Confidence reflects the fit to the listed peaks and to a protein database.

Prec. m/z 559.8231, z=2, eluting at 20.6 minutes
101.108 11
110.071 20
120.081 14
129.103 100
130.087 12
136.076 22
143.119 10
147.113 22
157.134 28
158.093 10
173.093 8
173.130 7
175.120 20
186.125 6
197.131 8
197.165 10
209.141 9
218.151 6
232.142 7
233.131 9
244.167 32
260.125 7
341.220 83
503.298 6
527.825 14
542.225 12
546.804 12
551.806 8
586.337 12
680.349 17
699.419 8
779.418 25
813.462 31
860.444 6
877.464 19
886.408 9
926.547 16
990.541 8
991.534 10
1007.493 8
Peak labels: no ion series assigned
Leading candidate: no peptide assigned
Neutral mass: 1117.632 Da

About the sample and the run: Source species: Saccharomyces cerevisiae. Sample details: material: mitochondria; genotype: fmp40 deletion; method: Orbitrap Exploris 480, DDA positive mode. The enzyme used for digestion was trypsin. Acquired with HCD fragmentation.